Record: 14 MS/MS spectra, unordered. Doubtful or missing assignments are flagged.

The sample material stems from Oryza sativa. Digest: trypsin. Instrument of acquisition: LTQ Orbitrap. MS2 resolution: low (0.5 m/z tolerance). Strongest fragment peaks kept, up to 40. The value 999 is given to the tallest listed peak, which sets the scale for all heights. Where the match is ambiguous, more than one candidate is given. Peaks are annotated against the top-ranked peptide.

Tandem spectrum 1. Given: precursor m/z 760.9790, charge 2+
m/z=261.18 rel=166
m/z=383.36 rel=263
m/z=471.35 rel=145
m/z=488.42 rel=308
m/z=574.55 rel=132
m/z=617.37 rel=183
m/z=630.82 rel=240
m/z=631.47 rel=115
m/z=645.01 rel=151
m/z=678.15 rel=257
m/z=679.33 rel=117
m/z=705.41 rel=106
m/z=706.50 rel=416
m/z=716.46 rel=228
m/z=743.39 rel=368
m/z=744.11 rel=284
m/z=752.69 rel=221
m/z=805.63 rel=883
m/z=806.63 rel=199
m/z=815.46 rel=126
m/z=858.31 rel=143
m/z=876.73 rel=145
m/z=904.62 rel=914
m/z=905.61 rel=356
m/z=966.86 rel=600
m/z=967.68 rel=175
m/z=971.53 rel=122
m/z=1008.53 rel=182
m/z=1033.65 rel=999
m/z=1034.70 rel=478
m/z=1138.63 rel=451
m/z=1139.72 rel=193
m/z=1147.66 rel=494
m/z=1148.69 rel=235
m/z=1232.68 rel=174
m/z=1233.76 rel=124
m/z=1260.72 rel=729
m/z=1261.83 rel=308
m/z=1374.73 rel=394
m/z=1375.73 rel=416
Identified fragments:
261.18  y2 +NK
488.42  y4 +NL
617.37  y5 +E
716.46  y6 +V
815.46  y7 +V
1138.63  y10 +PLL
383.36  b3 +ILR
706.50  b6 +PLL
805.63  b7 +V
904.62  b8 +V
1033.65  b9 +E
1147.66  b10 +N
574.55  b10 2+
1260.72  b11 +L
630.82  b11 2+
1374.73  b12 +N
471.35  y4-NH3
876.73  a8
806.63  b7 isotope
905.61  b8 isotope
1034.70  b9 isotope
1139.72  y10 isotope
1148.69  b10 isotope
1261.83  b11 isotope
1375.73  b12 isotope
Rank 1: ILRPLLVVENLNK
Confidence in the match: 99%
Next best: none close
Explained intensity: 75% | Cleavages seen: 8 of 12

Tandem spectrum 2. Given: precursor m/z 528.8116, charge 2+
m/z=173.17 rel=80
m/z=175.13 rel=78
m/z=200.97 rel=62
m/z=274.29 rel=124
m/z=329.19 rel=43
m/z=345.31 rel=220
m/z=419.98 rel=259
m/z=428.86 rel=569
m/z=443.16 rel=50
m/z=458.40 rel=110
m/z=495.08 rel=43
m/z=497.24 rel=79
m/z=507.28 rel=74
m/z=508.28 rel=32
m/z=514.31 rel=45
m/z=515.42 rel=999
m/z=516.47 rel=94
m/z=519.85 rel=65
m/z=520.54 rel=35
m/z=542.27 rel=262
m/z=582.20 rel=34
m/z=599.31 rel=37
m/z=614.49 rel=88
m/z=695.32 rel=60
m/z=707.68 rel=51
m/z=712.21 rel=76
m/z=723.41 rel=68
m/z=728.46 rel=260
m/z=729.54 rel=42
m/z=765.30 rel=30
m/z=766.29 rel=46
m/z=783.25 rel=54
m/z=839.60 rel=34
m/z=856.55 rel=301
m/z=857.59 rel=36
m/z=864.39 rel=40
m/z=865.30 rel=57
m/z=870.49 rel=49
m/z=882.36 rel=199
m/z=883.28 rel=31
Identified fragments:
175.13  y1 +R
274.29  y2 +V
345.31  y3 +A
458.40  y4 +L
515.42  y5 +G
614.49  y6 +V
728.46  y7 +N
856.55  y8 +Q
428.86  y8 2+
200.97  b2 +SI
329.19  b3 +Q
443.16  b4 +N
542.27  b5 +V
599.31  b6 +G
882.36  b9 +LAV
839.60  y8-NH3
582.20  b6-NH3
695.32  b7-NH3
765.30  b8-H2O
766.29  b8-NH3
864.39  b9-H2O
173.17  a2
514.31  a5
519.85  parent-H2O 2+
516.47  y5 isotope
729.54  y7 isotope
857.59  y8 isotope
883.28  b9 isotope
Rank 1: SIQNVGLAVR
Confidence in the match: 99%
Next best: none close
Explained intensity: 82% | Cleavages seen: 8 of 9 | Protein: Cullin-associated NEDD8-dissociated protein 1 (Os02g0167700, B9F386)

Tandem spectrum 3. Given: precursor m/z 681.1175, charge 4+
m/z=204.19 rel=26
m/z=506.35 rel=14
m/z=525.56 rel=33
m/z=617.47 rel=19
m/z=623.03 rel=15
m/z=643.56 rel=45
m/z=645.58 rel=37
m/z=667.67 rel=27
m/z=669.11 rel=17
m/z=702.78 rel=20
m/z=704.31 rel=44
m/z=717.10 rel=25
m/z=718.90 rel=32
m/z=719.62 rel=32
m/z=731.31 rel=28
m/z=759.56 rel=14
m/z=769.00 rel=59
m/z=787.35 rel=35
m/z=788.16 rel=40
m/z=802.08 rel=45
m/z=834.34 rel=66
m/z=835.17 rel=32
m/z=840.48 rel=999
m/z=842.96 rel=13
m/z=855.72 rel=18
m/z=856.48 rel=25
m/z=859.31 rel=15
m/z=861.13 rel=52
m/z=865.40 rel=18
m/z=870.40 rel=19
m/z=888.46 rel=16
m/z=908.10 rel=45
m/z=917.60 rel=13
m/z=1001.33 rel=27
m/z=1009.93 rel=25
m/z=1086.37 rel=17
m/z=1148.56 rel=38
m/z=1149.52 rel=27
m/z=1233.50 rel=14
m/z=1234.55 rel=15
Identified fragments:
204.19  y2 +GK
718.90  y12 2+
787.35  y13 2+ +H
525.56  y13 3+
861.13  y14 2+ +F
704.31  b6
888.46  b8 +PS
1148.56  b10 +LF
643.56  b11 2+ +H
717.10  b12 2+ +F
840.48  b21 3+
1149.52  b10 isotope
Rank 1: RAEFLSPSLFHFYDRPLNIVDGK
Confidence in the match: 99%
Next best: none close
Explained intensity: 65% | Cleavages seen: 7 of 22 | Protein: alanine--glyoxylate transaminase (OsJ_18908, B9FKR5)

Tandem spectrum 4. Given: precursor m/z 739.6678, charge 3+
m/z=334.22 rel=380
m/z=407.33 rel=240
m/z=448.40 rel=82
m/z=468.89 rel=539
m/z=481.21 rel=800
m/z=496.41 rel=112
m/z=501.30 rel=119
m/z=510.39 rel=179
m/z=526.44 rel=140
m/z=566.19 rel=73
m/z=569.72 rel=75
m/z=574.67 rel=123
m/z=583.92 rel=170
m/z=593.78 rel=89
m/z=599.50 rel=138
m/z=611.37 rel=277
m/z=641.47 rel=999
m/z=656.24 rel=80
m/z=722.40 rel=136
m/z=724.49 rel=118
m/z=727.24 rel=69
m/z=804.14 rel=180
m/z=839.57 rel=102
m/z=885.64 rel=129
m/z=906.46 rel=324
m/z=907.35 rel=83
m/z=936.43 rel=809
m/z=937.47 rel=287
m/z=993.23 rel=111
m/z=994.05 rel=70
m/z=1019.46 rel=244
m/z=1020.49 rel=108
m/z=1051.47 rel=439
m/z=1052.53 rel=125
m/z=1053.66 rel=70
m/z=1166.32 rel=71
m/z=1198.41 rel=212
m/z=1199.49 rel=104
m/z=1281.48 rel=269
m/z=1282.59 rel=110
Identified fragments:
448.40  y4
611.37  y5 +Y
724.49  y6 +I
839.57  y7 +D
936.43  y8 +P
468.89  y8 2+
1051.47  y9 +D
526.44  y9 2+
1198.41  y10 +F
656.24  y11 2+ +L
906.46  b9
1019.46  b10 +L
510.39  b10 2+
1166.32  b11 +F
583.92  b11 2+
1281.48  b12 +D
641.47  b12 2+
804.14  b15 2+ +PDI
885.64  b16 2+ +Y
501.30  b10-H2O 2+
574.67  b11-H2O 2+
907.35  b9 isotope
937.47  y8 isotope
1020.49  b10 isotope
1052.53  y9 isotope
1199.49  y10 isotope
1282.59  b12 isotope
Rank 1: FGHGEGSAYLFDPDIYTDGR
Confidence in the match: 90%
Next best: none close
Explained intensity: 73% | Cleavages seen: 8 of 19

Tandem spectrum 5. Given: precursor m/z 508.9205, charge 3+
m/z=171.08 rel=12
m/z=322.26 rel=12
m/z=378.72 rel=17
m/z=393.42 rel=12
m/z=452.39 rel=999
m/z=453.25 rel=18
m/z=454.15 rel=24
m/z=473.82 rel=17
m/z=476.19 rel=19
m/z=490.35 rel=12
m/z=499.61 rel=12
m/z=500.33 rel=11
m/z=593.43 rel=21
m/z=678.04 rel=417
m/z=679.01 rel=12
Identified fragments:
678.04  y12 2+
452.39  y12 3+
Rank 1: VAPEEALHIGDSMR
Confidence in the match: 90%
Next best: none close
Explained intensity: 88% | Cleavages seen: 1 of 13 | Protein: Os06g0665100 protein (Os06g0665100, Q655Y3)

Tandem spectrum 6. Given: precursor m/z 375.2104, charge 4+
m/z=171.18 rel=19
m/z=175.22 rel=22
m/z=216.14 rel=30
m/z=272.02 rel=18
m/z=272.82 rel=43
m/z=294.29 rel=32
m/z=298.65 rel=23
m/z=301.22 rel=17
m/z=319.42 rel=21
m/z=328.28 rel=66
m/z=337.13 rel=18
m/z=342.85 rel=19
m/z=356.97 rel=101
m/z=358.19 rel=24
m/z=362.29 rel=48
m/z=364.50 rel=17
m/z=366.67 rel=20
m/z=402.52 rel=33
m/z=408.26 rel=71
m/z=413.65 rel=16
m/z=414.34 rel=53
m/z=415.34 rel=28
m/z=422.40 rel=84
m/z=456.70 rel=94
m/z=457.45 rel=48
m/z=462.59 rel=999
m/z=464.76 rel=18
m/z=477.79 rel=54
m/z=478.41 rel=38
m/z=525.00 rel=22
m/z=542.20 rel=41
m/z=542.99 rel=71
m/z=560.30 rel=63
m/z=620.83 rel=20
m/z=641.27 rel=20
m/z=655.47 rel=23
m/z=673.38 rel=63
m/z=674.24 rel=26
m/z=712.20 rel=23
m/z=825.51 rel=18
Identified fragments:
294.29  y2 +FK
560.30  y4 +EH
673.38  y5 +L
422.40  y7 2+ +VA
542.99  y9 2+ +LQ
462.59  y11 3+ +YH
825.51  b7
456.70  y11-H2O 3+ or y11-NH3 3+
674.24  y5 isotope
Rank 1: LYHLQVALEHFK
Confidence in the match: 99%
Next best: none close
Explained intensity: 59% | Cleavages seen: 6 of 11

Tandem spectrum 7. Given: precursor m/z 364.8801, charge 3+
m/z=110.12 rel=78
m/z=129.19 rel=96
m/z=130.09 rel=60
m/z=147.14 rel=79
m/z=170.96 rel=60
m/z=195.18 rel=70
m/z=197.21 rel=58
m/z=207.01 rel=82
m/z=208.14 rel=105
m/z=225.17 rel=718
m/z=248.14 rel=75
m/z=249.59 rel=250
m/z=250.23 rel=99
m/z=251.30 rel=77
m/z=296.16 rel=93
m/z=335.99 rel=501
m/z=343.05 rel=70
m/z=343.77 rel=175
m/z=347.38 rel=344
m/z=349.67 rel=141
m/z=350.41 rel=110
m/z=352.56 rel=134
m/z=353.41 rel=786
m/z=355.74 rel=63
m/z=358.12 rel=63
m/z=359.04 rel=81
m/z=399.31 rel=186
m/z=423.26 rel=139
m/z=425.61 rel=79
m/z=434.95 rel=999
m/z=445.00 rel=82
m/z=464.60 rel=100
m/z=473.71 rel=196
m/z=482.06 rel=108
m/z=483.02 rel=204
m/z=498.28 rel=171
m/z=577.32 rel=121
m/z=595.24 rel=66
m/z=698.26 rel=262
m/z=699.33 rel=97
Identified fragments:
147.14  y1 +K
248.14  y2 +T
498.28  y4 +HL
249.59  y4 2+
698.26  y6 +SI
349.67  y6 2+
399.31  y7 2+ +V
434.95  y8 2+ +A
335.99  y9 3+ +H
225.17  b2 +SH
296.16  b3 +A
482.06  b5 +VS
595.24  b6 +I
423.26  b8 2+ +HL
473.71  b9 2+ +T
207.01  b2-H2O
577.32  b6-H2O
197.21  a2
359.04  parent-H2O 3+
110.12  immonium H
699.33  y6 isotope
Rank 1: SHAVSIHLTK
Confidence in the match: 99%
Next best: none close
Explained intensity: 62% | Cleavages seen: 8 of 9

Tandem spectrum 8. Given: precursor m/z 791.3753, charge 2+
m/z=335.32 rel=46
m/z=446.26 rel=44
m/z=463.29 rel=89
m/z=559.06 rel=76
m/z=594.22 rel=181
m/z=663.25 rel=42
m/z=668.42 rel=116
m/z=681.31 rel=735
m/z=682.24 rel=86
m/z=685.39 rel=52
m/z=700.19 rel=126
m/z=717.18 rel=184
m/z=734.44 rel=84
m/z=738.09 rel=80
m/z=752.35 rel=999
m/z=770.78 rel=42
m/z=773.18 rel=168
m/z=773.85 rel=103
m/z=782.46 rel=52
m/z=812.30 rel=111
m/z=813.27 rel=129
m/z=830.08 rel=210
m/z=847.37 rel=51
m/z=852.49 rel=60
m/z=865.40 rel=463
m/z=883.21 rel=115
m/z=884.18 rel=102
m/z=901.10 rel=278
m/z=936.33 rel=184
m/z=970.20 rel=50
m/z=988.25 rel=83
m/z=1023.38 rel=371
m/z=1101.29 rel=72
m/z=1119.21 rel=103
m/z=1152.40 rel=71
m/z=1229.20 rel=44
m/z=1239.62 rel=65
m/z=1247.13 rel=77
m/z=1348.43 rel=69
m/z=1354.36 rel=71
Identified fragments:
463.29  y4
594.22  y5 +M
681.31  y6 +S
752.35  y7 +A
865.40  y8 +I
936.33  y9 +A
1023.38  y10 +S
1152.40  y11 +E
1239.62  y12 +S
1354.36  y13 +D
559.06  b5
717.18  b7 +SA
830.08  b8 +I
901.10  b9 +A
988.25  b10 +S
1119.21  b11 +M
1348.43  b13 +QT
446.26  y4-NH3
663.25  y6-H2O
847.37  y8-H2O
700.19  b7-NH3
812.30  b8-H2O
813.27  b8-NH3
883.21  b9-H2O
970.20  b10-H2O
1101.29  b11-H2O
782.46  parent-H2O 2+
682.24  y6 isotope
Rank 1: LNDSESAIASMQTSK
Confidence in the match: 99%
Next best: none close
Explained intensity: 84% | Cleavages seen: 11 of 14

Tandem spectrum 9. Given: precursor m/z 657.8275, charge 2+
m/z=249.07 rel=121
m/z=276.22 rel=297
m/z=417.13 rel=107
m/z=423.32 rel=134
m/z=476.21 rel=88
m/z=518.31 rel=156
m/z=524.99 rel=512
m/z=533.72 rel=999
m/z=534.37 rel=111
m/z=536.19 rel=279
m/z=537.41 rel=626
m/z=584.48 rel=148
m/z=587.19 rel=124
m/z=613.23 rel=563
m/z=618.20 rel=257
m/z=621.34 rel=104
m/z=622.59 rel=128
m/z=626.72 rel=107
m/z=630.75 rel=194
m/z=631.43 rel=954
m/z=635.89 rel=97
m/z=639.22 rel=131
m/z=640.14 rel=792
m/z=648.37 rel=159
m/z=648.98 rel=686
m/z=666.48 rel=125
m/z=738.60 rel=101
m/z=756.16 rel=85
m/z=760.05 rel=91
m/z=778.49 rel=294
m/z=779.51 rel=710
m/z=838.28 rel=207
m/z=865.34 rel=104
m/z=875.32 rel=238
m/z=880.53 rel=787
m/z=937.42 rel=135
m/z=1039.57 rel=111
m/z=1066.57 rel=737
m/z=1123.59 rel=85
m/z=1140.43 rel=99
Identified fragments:
276.22  y2 +TR
423.32  y3 +F
537.41  y4 +N
666.48  y5 +E
779.51  y6 +I
880.53  y7 +T
1066.57  y8 +W
533.72  y8 2+
584.48  y9 2+ +T
249.07  b2 +FT
536.19  b4 +WT
778.49  b6 +IE
1039.57  b8 +NF
648.37  y5-H2O
524.99  y8-H2O 2+
518.31  b4-H2O
631.43  b5-H2O
1123.59  b9-NH3
648.98  parent-H2O 2+
Rank 1: FTWTIENFTR
Confidence in the match: 99%
Next best: none close
Explained intensity: 67% | Cleavages seen: 8 of 9

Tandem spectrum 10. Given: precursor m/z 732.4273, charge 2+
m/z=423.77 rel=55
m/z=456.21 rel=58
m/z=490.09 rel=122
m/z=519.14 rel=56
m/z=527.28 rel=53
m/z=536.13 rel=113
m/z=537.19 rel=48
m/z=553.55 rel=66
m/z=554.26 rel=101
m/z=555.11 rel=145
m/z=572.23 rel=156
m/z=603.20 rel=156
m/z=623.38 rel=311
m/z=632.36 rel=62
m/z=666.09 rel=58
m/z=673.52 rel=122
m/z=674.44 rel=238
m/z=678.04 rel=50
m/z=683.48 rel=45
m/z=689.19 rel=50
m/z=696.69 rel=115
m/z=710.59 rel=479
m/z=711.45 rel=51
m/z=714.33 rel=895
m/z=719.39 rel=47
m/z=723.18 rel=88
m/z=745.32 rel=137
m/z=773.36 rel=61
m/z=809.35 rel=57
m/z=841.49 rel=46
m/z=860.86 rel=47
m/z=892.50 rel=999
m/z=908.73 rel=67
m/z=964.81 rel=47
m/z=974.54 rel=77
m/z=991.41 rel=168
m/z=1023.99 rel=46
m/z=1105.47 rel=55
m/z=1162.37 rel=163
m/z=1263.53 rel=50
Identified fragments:
490.09  y4
603.20  y5 +L
674.44  y6 +A
745.32  y7 +A
892.50  y8 +F
991.41  y9 +V
1105.47  y10 +N
1162.37  y11 +G
1263.53  y12 +T
632.36  y12 2+
572.23  b6
719.39  b7 +F
623.38  y12-H2O 2+
456.21  b5-NH3
554.26  b6-H2O
555.11  b6-NH3
773.36  b8-NH3
723.18  parent-H2O 2+
Rank 1: LSTGNVFAALETLK
Confidence in the match: 99%
Next best: none close
Explained intensity: 54% | Cleavages seen: 9 of 13 | Protein: Os01g0179300 protein (Os01g0179300, A0A0P0UYV5)

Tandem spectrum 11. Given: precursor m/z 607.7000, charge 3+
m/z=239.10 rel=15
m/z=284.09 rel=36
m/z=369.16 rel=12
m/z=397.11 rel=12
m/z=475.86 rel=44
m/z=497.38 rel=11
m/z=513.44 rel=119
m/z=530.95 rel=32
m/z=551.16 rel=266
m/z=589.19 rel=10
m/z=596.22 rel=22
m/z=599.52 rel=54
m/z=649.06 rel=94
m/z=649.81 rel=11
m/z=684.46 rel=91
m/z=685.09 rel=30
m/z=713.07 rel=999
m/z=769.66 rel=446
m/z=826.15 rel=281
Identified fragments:
530.95  y9 2+
599.52  y10 2+ +H
649.06  y11 2+ +V
684.46  y12 2+ +A
713.07  y13 2+ +G
475.86  y13 3+
769.66  y14 2+ +L
513.44  y14 3+
826.15  y15 2+ +L
551.16  y15 3+
284.09  b3 +GIL
Rank 1: GILLGAVHGIVEALFRR
Confidence in the match: 90%
Next best: none close
Explained intensity: 95% | Cleavages seen: 7 of 16

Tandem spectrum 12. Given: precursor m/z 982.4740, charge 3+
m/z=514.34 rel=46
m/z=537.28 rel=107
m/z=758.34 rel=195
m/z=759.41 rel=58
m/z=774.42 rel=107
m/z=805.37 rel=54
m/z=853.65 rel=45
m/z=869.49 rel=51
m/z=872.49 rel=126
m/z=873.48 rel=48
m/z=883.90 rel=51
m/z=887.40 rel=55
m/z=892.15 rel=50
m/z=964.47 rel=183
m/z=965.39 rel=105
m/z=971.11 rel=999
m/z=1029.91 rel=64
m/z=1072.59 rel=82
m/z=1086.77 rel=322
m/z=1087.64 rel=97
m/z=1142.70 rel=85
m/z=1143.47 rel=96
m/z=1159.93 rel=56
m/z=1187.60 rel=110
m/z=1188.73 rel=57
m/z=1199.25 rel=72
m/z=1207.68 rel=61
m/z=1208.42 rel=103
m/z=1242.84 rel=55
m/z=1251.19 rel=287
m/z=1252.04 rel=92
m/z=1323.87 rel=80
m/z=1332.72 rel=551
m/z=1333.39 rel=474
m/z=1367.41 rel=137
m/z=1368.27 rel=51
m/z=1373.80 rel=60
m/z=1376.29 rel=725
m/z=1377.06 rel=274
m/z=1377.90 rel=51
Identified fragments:
514.34  y4
758.34  y6 +PF
872.49  y7 +N
1072.59  y9 +SL
1187.60  y10 +D
1373.80  y12 +SV
1029.91  y18 2+
1086.77  y19 2+ +I
1251.19  y22 2+ +SEI
1332.72  y23 2+ +Y
1376.29  y24 2+ +S
774.42  b7
887.40  b8 +I
1323.87  y23-H2O 2+
1367.41  y24-H2O 2+
869.49  b8-H2O
964.47  y17-NH3 2+ or y17-H2O 2+
1143.47  y20 2+ or b21 2+
759.41  y6 isotope
873.48  y7 isotope
1188.73  y10 isotope
Rank 1: GHSYSEIINESLIESVDSLNPFMHAR
Confidence in the match: 99%
Next best: none close
Explained intensity: 54% | Cleavages seen: 11 of 25

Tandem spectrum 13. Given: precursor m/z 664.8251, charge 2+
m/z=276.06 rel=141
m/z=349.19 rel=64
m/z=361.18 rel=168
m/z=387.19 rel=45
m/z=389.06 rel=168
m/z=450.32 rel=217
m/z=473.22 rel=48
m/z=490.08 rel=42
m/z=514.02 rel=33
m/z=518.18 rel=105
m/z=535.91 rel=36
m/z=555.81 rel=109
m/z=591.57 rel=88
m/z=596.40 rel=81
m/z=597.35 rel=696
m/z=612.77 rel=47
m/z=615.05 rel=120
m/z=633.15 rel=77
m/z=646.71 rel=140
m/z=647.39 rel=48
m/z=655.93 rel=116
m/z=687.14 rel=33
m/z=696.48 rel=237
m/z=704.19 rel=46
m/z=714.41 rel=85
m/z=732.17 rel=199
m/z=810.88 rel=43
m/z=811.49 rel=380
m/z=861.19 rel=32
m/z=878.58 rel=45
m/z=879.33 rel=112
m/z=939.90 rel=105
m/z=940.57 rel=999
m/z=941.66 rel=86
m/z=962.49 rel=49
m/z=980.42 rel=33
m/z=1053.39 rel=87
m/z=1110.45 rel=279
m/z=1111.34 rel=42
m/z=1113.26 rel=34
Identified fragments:
349.19  y3 +SSR
450.32  y4 +T
597.35  y5 +F
696.48  y6 +V
811.49  y7 +D
940.57  y8 +E
1053.39  y9 +I
1110.45  y10 +G
555.81  y10 2+
591.57  y11 2+ +A
276.06  b3 +FAG
389.06  b4 +I
518.18  b5 +E
633.15  b6 +D
732.17  b7 +V
879.33  b8 +F
980.42  b9 +T
615.05  b6-H2O
714.41  b7-H2O
861.19  b8-H2O
962.49  b9-H2O
361.18  a4
490.08  a5
704.19  a7
655.93  parent-H2O 2+
941.66  y8 isotope
1111.34  y10 isotope
Rank 1: FAGIEDVFTSSR
Confidence in the match: 99%
Next best: none close
Explained intensity: 87% | Cleavages seen: 9 of 11

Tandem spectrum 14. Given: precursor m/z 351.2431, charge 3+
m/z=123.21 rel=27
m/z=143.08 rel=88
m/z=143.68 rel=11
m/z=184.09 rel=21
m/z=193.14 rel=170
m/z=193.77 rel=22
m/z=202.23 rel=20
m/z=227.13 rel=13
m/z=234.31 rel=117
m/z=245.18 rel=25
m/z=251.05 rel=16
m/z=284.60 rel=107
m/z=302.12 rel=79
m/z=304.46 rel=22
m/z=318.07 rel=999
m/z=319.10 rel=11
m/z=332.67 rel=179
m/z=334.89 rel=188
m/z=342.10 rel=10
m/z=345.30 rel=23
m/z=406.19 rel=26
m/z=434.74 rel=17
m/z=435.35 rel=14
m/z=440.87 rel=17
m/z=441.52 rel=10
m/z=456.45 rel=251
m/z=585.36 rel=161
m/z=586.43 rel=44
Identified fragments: none made
Rank 1: not identified